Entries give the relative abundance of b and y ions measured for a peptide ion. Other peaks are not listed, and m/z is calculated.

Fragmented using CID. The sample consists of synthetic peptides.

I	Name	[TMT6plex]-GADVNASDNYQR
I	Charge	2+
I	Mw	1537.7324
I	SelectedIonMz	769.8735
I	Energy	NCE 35
(287.192,0.03) [b1] (358.229,0.03) [b2] (466.241,0.02) [y3] (473.256,0.45) [b3] (572.324,0.08) [b4]
(580.284,1.00) [y4] (686.367,0.09) [b5] (695.311,0.07) [y5] (757.404,0.05) [b6] (782.343,0.02) [y6]
(844.436,0.06) [b7] (853.380,0.03) [y7] (959.463,0.86) [b8] (967.423,0.04) [y8] (1066.491,0.31) [y9]
(1073.506,0.06) [b9] (1181.518,0.01) [y10] (1236.569,0.03) [b10] (1252.555,0.01) [y11] (1364.628,0.05) [b11]

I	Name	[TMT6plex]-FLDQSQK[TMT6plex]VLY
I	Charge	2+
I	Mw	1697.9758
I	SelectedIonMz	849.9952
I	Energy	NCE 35
(377.239,0.11) [b1] (490.323,0.09) [b2] (605.350,0.71) [b3] (653.382,0.63) [b7++] (702.916,0.95) [b8++]
(733.408,0.08) [b4] (751.492,0.07) [y4] (759.458,1.00) [b9++] (820.440,0.04) [b5] (879.550,0.04) [y5]
(948.499,0.07) [b6] (966.582,0.10) [y6] (1094.641,0.53) [y7] (1209.668,0.14) [y8] (1305.757,0.01) [b7]
(1322.752,0.12) [y9]

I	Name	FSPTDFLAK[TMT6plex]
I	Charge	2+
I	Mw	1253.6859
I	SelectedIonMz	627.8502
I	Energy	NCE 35
(376.276,0.34) [y1] (433.208,0.02) [b4] (447.313,0.34) [y2] (462.274,0.01) [y6++] (510.800,1.00) [y7++]
(548.235,0.05) [b5] (554.316,0.05) [y8++] (560.397,0.30) [y3] (695.304,0.20) [b6] (707.465,0.09) [y4]
(808.388,0.15) [b7] (822.492,0.04) [y5] (879.425,0.16) [b8]

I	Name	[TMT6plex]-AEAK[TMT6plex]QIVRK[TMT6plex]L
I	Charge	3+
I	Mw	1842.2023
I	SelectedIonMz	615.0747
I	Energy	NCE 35
(301.207,0.15) [b1] (372.768,0.04) [y4++] (429.310,0.11) [y5++] (430.250,0.44) [b2] (489.360,0.19) [y2]
(493.340,0.26) [y6++] (501.287,0.11) [b3] (550.347,0.52) [b6++] (599.882,1.00) [b7++] (645.461,0.07) [y3]
(671.969,0.15) [y7++] (677.932,0.22) [b8++] (707.487,0.89) [y8++] (744.529,0.07) [y4] (772.008,0.52) [y9++]
(856.561,0.07) [b9++] (857.613,0.15) [y5] (858.545,0.19) [b4] (985.672,0.07) [y6] (986.604,0.04) [b5]
(1099.688,0.04) [b6] (1198.756,0.04) [b7]

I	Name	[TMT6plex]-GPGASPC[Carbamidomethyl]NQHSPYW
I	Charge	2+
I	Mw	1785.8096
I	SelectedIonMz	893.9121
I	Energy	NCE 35
(287.192,0.02) [b1] (368.160,0.06) [y2] (441.266,0.02) [b3] (465.213,0.18) [y3] (466.206,0.03) [y7++]
(512.303,0.07) [b4] (552.245,0.12) [y4] (599.335,0.21) [b5] (618.293,0.19) [b10++] (638.264,0.05) [y10++]
(661.809,1.00) [b11++] (689.304,0.06) [y5] (710.335,0.08) [b12++] (750.820,0.01) [y13++] (791.867,0.61) [b13++]
(856.418,0.05) [b7] (931.406,0.02) [y7] (970.461,0.10) [b8] (1098.520,0.28) [b9] (1188.489,0.09) [y9]
(1235.579,0.29) [b10] (1275.521,0.04) [y10] (1322.611,0.54) [b11] (1500.632,0.03) [y13]

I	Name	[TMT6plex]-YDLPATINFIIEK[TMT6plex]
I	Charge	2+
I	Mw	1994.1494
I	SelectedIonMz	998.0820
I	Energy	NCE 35
(376.276,0.27) [y1] (393.234,0.08) [b1] (496.803,0.02) [y6++] (505.318,0.17) [y2] (508.260,1.00) [b2]
(603.868,0.02) [y8++] (618.402,0.23) [y3] (621.345,0.44) [b3] (639.387,0.01) [y9++] (687.913,0.02) [y10++]
(718.397,0.02) [b4] (731.486,0.10) [y4] (789.434,0.12) [b5] (878.555,0.08) [y5] (890.482,0.13) [b6]
(1003.566,0.02) [b7] (1105.682,0.12) [y7] (1117.609,0.08) [b8] (1206.729,0.11) [y8] (1264.677,0.09) [b9]
(1277.767,0.04) [y9] (1374.819,0.86) [y10] (1377.762,0.11) [b10] (1487.903,0.40) [y11] (1490.846,0.11) [b11]
(1602.930,0.06) [y12] (1619.888,0.09) [b12]

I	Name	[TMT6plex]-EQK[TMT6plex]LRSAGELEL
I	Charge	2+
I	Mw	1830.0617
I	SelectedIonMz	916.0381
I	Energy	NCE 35
(359.213,0.04) [b1] (487.271,0.02) [b2] (600.877,0.04) [b6++] (636.395,0.06) [b7++] (664.906,0.09) [b8++]
(672.906,0.02) [y10++] (729.427,0.69) [b9++] (736.935,0.24) [y11++] (785.969,0.21) [b10++] (844.529,0.05) [b3]
(850.491,1.00) [b11++] (874.463,0.07) [y8] (957.613,0.05) [b4] (987.547,0.05) [y9] (1113.714,0.02) [b5]
(1271.784,0.01) [b7] (1344.805,0.03) [y10] (1457.848,0.01) [b9] (1472.863,0.05) [y11]

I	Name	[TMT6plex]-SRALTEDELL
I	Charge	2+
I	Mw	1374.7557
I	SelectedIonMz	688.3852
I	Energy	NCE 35
(245.186,0.02) [y2] (379.740,0.02) [b5++] (444.261,0.11) [b6++] (473.303,0.02) [b2] (489.255,0.01) [y4]
(501.775,1.00) [b7++] (530.288,0.02) [y9++] (544.340,0.02) [b3] (566.296,0.57) [b8++] (622.838,0.65) [b9++]
(657.424,0.10) [b4] (887.515,0.03) [b6] (1002.542,0.04) [b7] (1131.584,0.08) [b8] (1244.668,0.02) [b9]

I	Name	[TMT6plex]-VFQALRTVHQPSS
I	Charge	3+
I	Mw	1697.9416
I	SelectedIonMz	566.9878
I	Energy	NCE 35
(193.082,0.01) [y2] (290.135,0.09) [y3] (418.193,0.01) [y4] (472.798,0.01) [b6++] (523.321,0.04) [b7++]
(548.299,0.04) [y10++] (555.252,0.06) [y5] (572.856,0.03) [b8++] (641.385,0.41) [b9++] (705.414,1.00) [b10++]

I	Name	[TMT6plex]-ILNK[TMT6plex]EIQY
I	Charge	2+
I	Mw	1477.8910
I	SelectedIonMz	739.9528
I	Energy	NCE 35
(310.140,0.01) [y2] (343.254,0.17) [b1] (456.338,0.09) [b2] (464.323,0.10) [b4++] (528.845,0.93) [b5++]
(570.381,0.07) [b3] (585.387,0.88) [b6++] (649.416,1.00) [b7++] (909.524,0.07) [y5] (927.639,0.03) [b4]
(1023.567,0.16) [y6] (1056.682,0.08) [b5] (1136.651,0.29) [y7] (1169.766,0.10) [b6]

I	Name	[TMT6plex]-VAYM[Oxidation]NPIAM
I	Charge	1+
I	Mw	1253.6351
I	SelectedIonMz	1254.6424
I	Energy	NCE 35
(400.276,0.07) [b2] (431.232,0.02) [y4] (545.275,0.01) [y5] (563.339,0.18) [b3] (692.311,0.01) [y6]
(710.374,0.15) [b4] (824.417,0.45) [b5] (855.374,0.02) [y7] (921.470,0.09) [b6] (926.411,0.07) [y8]
(1034.554,0.43) [b7] (1105.591,1.00) [b8]

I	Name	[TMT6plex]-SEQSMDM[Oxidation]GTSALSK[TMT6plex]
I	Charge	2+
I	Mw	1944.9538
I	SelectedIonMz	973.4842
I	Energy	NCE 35
(317.202,0.03) [b1] (376.276,0.12) [y1] (446.245,0.14) [b2] (446.769,0.02) [y7++] (463.308,0.20) [y2]
(574.303,0.12) [b3] (576.392,0.11) [y3] (577.800,0.02) [y9++] (643.320,0.02) [y10++] (647.429,0.09) [y4]
(661.335,0.10) [b4] (734.461,0.14) [y5] (792.376,0.13) [b5] (835.509,0.06) [y6] (892.530,0.16) [y7]
(907.403,1.00) [b6] (1039.566,0.36) [y8] (1054.438,0.06) [b7] (1111.460,0.02) [b8] (1154.592,0.06) [y9]
(1212.507,0.04) [b9] (1285.633,0.03) [y10] (1299.539,0.02) [b10] (1370.577,0.04) [b11] (1372.665,0.07) [y11]
(1483.661,0.10) [b12] (1500.724,0.03) [y12] (1570.693,0.04) [b13] (1629.766,0.01) [y13]

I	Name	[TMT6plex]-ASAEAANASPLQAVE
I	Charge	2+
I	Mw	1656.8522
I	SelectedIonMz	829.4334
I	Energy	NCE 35
(446.225,0.03) [y4] (588.319,0.10) [b4] (656.361,0.59) [y6] (659.356,0.14) [b5] (730.393,0.34) [b6]
(743.393,0.59) [y7] (814.430,0.07) [y8] (844.436,0.17) [b7] (915.473,0.90) [b8] (928.473,0.21) [y9]
(999.511,0.07) [y10] (1002.505,1.00) [b9] (1070.548,0.07) [y11] (1212.642,0.10) [b11] (1340.701,0.10) [b12]
(1411.738,0.03) [b13]

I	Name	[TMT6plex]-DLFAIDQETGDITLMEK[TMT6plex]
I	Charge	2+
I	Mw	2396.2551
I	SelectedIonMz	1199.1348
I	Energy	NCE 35
(345.197,0.08) [b1] (376.276,0.11) [y1] (458.281,0.18) [b2] (505.318,0.11) [y2] (605.350,0.29) [b3]
(618.839,0.01) [y9++] (636.359,0.19) [y3] (676.387,0.46) [b4] (749.443,0.13) [y4] (789.471,0.35) [b5]
(804.903,0.02) [y12++] (850.491,0.22) [y5] (861.445,0.02) [y13++] (896.964,0.02) [y14++] (904.498,1.00) [b6]
(963.575,0.47) [y6] (970.498,0.02) [y15++] (1027.040,0.01) [y16++] (1032.556,0.17) [b7] (1078.602,0.06) [y7]
(1135.623,0.23) [y8] (1161.599,0.24) [b8] (1236.671,0.28) [y9] (1262.647,0.08) [b9] (1319.668,0.04) [b10]
(1365.713,0.15) [y10] (1434.695,0.34) [b11] (1493.772,0.35) [y11] (1547.779,0.14) [b12] (1608.799,0.33) [y12]
(1648.827,0.05) [b13] (1721.883,0.13) [y13] (1761.911,0.05) [b14] (1792.920,0.12) [y14] (1892.951,0.05) [b15]
(1939.988,0.07) [y15]